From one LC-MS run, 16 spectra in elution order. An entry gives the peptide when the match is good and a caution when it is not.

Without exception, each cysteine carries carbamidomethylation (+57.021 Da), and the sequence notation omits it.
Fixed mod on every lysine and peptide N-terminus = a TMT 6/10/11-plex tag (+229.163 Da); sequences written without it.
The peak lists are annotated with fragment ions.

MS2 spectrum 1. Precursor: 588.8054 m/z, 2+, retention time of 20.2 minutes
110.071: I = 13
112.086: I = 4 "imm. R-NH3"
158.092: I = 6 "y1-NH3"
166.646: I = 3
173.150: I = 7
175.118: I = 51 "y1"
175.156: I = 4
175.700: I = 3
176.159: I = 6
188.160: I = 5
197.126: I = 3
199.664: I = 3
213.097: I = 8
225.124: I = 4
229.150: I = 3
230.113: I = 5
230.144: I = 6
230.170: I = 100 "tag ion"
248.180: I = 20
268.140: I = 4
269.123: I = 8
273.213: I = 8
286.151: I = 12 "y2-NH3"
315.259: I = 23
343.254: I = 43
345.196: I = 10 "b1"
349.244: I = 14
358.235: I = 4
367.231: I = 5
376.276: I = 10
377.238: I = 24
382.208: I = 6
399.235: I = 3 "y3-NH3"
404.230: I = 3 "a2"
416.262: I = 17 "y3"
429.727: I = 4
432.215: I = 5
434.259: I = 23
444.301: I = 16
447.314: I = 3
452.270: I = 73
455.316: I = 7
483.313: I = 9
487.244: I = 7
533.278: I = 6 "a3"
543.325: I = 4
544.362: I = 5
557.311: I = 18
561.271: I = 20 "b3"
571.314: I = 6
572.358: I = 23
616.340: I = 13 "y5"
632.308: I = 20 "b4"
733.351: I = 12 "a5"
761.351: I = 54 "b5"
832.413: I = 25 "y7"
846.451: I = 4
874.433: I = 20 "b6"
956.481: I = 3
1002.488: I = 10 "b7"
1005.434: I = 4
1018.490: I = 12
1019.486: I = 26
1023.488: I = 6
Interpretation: DSEAELQR (0.75)
Measured neutral mass: 1175.596 Da

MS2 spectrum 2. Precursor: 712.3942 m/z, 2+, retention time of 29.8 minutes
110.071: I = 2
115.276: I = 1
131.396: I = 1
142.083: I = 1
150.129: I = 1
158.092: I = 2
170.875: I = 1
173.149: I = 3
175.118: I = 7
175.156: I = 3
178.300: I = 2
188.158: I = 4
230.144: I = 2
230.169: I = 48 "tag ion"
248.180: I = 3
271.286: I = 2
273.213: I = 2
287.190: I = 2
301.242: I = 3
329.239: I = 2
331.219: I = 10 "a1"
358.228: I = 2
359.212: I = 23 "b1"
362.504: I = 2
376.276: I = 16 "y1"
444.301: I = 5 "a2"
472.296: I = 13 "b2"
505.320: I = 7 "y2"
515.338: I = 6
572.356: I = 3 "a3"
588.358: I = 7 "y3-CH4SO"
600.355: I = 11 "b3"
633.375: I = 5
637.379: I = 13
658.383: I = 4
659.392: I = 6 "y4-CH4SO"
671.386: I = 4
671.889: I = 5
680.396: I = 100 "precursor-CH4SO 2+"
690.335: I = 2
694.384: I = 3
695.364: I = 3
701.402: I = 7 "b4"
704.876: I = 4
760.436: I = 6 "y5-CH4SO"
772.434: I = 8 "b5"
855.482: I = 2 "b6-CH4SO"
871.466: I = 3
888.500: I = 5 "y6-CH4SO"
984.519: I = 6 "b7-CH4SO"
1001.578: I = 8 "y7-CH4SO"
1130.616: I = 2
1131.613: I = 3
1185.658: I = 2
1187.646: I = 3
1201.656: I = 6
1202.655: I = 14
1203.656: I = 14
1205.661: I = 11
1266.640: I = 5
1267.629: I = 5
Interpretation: ELQTAM(+15.99)EK (0.85)
Formula: C55[13C]8H108N12[15N]2O20S
Monoisotopic mass: 1422.7794 Da
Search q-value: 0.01
Measured neutral mass: 1422.774 Da

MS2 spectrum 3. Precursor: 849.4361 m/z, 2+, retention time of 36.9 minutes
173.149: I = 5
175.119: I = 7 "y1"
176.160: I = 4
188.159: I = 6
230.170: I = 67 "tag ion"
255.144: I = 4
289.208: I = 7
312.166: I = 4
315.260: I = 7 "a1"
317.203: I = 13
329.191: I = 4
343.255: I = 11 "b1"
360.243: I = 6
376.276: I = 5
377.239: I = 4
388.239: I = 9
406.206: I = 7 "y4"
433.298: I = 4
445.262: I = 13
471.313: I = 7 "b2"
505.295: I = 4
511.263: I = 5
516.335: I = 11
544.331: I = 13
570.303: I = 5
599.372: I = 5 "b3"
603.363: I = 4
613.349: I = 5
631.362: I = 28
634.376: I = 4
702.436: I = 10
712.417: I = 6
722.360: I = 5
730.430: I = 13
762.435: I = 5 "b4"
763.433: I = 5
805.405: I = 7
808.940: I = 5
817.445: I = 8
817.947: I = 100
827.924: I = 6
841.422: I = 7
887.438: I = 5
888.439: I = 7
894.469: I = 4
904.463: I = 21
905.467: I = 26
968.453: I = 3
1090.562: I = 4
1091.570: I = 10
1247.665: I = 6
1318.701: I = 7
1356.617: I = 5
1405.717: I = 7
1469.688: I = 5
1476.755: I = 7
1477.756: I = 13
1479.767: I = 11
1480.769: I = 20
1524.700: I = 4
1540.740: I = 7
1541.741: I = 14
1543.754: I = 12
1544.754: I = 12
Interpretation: LQQYTQATESSGR (0.70)
Measured neutral mass: 1696.858 Da

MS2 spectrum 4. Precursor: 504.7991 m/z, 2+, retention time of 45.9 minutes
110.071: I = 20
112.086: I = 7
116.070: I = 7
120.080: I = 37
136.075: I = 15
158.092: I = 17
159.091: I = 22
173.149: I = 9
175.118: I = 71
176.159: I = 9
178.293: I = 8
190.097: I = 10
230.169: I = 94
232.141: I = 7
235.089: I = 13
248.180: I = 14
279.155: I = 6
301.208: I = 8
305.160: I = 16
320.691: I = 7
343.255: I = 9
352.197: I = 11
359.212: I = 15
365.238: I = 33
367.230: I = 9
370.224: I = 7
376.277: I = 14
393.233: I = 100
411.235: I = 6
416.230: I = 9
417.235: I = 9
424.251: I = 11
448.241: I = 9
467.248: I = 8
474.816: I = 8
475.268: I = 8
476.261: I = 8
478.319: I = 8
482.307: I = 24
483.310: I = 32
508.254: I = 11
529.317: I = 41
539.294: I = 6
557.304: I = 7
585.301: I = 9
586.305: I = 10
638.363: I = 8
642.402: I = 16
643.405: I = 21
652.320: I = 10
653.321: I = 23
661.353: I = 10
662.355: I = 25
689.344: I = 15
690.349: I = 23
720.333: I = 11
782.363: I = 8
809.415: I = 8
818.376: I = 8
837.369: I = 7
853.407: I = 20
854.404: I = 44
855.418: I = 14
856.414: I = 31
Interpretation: no reliable match
Measured neutral mass: 1007.584 Da

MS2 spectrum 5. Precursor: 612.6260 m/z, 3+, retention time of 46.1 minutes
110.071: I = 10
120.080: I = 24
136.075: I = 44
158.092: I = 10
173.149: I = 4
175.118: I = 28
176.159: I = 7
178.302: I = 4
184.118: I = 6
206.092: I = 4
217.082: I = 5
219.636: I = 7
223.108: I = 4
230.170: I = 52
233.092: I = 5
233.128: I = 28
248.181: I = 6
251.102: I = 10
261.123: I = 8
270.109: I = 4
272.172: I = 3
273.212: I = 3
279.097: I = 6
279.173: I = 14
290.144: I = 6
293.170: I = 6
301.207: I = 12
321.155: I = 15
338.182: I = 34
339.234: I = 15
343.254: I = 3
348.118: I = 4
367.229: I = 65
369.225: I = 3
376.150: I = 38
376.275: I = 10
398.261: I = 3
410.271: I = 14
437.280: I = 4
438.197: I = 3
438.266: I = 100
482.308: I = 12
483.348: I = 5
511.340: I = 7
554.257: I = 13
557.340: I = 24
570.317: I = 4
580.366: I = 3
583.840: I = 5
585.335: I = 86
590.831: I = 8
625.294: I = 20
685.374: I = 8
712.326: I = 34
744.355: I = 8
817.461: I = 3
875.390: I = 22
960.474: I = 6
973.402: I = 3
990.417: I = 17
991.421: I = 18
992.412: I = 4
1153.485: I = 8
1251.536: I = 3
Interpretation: unidentified
Measured neutral mass: 1834.856 Da

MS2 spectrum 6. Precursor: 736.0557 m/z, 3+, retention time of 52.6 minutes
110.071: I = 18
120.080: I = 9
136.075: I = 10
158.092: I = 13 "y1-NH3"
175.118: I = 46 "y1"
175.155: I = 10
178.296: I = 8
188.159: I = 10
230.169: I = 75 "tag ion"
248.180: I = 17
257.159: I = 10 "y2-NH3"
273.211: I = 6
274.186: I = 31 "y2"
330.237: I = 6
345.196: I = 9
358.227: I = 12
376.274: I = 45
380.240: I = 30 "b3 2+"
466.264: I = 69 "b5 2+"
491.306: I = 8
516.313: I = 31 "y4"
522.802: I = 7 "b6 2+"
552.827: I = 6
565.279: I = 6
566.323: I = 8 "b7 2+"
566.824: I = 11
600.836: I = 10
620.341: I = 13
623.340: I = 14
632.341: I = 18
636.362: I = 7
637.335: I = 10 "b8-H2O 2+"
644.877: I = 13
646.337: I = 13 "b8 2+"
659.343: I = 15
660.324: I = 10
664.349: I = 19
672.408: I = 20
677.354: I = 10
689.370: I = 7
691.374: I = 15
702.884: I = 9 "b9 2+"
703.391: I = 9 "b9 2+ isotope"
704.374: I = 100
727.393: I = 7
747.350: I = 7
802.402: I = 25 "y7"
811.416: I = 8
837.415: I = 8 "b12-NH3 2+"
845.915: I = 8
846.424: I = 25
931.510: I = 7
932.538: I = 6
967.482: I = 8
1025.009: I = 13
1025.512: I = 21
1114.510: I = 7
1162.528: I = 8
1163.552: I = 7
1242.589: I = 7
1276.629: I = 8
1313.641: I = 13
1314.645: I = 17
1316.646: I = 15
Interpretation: KGDGDLSCINGDIEVR (0.99)
Formula: C86[13C]8H158N24[15N]2O32S
Monoisotopic mass: 2205.1465 Da
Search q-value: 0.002
Taxon: Mus musculus
Measured neutral mass: 2205.145 Da

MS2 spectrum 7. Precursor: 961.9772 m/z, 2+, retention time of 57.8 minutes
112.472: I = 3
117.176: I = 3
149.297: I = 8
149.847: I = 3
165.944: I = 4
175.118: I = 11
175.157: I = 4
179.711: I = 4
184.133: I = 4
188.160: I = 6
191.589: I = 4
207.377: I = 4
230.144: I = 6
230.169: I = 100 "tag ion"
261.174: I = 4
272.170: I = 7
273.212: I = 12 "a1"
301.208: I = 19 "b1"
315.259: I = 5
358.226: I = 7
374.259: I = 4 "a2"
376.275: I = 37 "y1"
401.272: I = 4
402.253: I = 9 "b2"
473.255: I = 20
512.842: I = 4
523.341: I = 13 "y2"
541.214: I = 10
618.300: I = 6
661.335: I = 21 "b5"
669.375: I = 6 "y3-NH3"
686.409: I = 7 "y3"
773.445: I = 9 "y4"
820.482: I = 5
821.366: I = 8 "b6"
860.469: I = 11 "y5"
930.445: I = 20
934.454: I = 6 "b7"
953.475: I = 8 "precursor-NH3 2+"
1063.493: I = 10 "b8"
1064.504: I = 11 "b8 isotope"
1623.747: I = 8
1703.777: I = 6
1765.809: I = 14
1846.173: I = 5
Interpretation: ATSGDCLESSYFK (0.99)
Formula: C78[13C]8H133N17[15N]2O28S
Monoisotopic mass: 1921.9497 Da
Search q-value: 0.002
Taxon: Mus musculus
Measured neutral mass: 1921.940 Da

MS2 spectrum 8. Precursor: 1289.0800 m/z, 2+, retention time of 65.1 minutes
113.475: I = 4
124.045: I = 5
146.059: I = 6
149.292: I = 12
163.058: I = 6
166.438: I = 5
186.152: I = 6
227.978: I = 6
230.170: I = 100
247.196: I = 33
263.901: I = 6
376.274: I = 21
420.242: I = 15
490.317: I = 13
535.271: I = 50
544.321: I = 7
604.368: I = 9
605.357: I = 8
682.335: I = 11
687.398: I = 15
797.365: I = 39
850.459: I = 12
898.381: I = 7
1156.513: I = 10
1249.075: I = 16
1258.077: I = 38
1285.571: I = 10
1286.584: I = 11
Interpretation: unidentified
Measured neutral mass: 2576.145 Da

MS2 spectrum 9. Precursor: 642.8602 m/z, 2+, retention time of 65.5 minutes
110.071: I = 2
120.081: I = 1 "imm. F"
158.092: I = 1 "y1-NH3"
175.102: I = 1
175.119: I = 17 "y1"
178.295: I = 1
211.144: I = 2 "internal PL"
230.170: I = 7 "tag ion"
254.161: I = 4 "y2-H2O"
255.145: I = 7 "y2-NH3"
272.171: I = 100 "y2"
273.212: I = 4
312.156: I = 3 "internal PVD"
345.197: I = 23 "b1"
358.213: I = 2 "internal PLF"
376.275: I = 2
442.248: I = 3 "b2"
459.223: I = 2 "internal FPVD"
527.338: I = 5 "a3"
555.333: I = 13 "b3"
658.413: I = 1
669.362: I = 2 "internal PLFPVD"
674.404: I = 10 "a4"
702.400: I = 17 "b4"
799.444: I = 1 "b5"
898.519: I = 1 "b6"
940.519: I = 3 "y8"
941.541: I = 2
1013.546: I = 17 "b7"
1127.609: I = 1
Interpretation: DPLFPVDPR (0.99)
Formula: C57[13C]4H94N13[15N]O16
Monoisotopic mass: 1283.7077 Da
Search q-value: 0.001
Taxon: Mus musculus
Measured neutral mass: 1283.706 Da

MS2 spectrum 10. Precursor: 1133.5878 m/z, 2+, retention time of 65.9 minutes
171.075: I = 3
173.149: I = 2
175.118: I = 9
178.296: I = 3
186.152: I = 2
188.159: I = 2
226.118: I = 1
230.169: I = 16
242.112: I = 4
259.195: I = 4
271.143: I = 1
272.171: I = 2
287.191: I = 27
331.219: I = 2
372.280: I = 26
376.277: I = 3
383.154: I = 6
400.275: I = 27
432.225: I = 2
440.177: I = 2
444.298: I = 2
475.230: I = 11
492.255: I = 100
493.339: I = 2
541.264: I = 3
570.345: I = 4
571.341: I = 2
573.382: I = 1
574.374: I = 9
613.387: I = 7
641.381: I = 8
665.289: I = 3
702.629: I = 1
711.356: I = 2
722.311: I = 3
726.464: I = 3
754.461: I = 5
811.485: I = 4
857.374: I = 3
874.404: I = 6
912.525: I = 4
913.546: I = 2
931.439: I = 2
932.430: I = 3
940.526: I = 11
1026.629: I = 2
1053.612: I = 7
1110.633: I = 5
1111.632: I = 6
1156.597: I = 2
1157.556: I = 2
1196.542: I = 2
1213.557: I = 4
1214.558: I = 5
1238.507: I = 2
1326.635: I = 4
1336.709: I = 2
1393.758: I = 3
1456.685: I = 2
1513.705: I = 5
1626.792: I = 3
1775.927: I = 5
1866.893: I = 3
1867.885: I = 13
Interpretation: not identified
Measured neutral mass: 2265.161 Da

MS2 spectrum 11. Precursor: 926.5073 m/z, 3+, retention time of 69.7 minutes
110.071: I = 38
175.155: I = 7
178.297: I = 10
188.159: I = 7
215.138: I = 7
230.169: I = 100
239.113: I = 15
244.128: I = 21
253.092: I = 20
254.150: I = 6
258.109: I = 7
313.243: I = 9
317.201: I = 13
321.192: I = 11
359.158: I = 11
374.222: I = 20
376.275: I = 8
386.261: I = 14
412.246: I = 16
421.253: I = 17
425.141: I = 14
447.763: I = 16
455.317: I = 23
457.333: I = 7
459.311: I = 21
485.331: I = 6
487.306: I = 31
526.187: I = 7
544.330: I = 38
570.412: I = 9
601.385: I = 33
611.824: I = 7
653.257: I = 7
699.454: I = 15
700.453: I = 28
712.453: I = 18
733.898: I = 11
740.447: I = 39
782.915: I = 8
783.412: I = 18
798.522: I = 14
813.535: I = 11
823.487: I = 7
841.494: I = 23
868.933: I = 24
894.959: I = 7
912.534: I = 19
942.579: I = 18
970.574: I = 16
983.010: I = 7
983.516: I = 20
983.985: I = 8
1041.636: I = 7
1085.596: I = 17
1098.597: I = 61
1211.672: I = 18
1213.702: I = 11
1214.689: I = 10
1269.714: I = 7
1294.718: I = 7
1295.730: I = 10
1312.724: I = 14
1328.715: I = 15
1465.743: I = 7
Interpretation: none found
Measured neutral mass: 2776.500 Da

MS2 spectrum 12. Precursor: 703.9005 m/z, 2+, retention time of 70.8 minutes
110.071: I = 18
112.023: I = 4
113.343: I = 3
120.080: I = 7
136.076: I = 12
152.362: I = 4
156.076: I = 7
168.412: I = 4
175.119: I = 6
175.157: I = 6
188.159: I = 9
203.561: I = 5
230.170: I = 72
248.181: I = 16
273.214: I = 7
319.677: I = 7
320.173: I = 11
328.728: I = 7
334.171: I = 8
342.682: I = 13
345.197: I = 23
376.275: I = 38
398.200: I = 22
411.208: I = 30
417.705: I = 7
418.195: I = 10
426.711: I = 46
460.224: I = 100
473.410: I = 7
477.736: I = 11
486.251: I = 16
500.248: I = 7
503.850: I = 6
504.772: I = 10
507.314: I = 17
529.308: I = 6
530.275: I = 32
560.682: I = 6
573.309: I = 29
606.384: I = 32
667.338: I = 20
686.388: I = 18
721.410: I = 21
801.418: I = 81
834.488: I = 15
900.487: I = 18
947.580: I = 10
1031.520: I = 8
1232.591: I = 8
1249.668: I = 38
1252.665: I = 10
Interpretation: unassigned
Measured neutral mass: 1405.786 Da

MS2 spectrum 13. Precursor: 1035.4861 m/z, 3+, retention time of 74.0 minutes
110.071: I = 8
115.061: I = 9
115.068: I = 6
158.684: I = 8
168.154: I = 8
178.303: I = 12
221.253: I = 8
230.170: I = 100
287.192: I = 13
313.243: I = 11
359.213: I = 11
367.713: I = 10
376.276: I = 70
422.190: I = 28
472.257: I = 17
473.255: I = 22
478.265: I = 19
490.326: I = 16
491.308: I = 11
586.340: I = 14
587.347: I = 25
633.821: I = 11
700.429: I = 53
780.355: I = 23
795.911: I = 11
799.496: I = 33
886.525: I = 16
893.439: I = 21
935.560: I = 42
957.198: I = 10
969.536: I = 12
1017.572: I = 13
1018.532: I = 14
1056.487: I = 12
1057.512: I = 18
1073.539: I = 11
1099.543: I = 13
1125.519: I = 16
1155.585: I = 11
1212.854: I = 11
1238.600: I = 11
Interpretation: unknown
Measured neutral mass: 3103.436 Da

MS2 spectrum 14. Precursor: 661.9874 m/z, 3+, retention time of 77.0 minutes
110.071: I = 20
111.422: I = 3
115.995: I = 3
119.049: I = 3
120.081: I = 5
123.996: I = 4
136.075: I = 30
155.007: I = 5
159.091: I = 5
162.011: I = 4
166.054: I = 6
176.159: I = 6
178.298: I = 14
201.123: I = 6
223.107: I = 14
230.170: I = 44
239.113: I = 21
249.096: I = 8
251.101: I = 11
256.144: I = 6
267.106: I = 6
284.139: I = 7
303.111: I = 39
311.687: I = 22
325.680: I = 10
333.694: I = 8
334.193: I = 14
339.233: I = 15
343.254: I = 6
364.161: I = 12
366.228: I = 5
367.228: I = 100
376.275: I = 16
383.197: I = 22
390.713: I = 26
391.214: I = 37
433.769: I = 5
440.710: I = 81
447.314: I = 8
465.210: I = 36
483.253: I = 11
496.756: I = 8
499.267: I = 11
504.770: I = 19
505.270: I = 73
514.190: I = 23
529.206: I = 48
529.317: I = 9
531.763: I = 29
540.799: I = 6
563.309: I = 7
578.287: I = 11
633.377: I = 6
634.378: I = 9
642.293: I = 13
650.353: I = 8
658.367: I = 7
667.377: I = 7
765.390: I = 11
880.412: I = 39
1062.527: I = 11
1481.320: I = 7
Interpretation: none found
Measured neutral mass: 1982.940 Da

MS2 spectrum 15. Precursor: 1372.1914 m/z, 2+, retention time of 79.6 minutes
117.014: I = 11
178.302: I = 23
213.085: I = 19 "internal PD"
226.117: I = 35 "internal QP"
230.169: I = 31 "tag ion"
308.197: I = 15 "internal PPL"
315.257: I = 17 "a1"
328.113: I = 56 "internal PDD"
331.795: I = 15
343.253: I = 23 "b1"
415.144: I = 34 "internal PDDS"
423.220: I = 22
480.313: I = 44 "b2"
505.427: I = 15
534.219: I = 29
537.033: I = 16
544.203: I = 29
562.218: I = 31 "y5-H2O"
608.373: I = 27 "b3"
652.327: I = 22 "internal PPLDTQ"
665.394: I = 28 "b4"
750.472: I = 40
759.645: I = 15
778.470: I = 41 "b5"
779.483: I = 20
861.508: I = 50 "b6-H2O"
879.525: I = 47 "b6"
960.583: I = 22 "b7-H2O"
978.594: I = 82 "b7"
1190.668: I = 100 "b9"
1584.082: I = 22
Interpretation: LHQGITVPDPPLDTQPQPDDSFP (0.90)
Formula: C120[13C]4H188N29[15N]O40
Monoisotopic mass: 2742.3704 Da
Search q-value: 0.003
Taxon: Mus musculus
Measured neutral mass: 2742.368 Da

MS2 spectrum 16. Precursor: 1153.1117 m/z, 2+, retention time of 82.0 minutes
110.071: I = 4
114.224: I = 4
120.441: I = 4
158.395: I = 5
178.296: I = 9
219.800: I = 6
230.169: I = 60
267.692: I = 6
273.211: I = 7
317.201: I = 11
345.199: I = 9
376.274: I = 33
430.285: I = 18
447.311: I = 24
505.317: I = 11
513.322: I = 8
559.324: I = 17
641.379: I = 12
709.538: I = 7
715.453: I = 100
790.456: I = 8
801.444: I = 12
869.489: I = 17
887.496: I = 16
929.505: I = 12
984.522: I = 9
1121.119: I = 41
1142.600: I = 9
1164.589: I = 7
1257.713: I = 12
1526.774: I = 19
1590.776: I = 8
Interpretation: not identified
Measured neutral mass: 2304.209 Da

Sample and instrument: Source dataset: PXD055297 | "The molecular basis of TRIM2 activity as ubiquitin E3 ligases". The study covers Homo sapiens and Mus musculus. Sample conditions: method: TMT isobaric labelling, high pH reversed-phase fractionation, nanoLC-MS/MS DDA; fraction: fraction 10. The proteins had been digested by trypsin. The fragmentation method was HCD.